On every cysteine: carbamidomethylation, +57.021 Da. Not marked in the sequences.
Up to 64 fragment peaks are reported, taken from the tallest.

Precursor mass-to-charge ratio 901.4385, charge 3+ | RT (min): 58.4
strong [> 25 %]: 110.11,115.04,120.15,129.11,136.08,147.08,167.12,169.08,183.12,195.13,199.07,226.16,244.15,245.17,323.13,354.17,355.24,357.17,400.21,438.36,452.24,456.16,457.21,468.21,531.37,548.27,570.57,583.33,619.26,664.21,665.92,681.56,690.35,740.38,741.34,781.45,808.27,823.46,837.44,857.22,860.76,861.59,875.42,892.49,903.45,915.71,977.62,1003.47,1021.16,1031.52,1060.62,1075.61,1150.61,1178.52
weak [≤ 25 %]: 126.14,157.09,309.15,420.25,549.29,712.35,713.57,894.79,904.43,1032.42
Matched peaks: 147.08 -> y1 +K; 244.15 -> y2 +P; 468.21 -> y4 +HS; 583.33 -> y5 +D; 664.21 -> y11++; 400.21 -> b4; 457.21 -> b5 +G; 740.38 -> b7 +PW; 903.45 -> b8 +Y; 452.24 -> b8++; 1031.52 -> b9 +Q; 1178.52 -> b10 +F; 1060.62 -> b18++; 129.11 -> y1-H2O; 226.16 -> y2-H2O; 712.35 -> a7; 1003.47 -> a9; 110.11 -> immonium H; 120.15 -> immonium F; 136.08 -> immonium Y; 741.34 -> b7 isotope; 904.43 -> b8 isotope; 1032.42 -> b9 isotope
Peptide candidates:
- ARGDGPWYQFPTPEKEFIDHSPK - 99%
Elemental formula: C125H176N32O36 | Calculated monoisotopic mass: 2701.2925 Da | Precursor error: +0.4 ppm | Bonds covered: 11 of 22 | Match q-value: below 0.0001 | Species: Mus musculus | Residues whose order the peaks leave open: A1-D4, P6-W7, P11-T12, P13-I18, H20-S21

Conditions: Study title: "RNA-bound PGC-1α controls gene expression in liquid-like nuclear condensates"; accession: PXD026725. Origin (species): Mus musculus. The digestion used trypsin. MS2 resolution: low (0.5 m/z tolerance).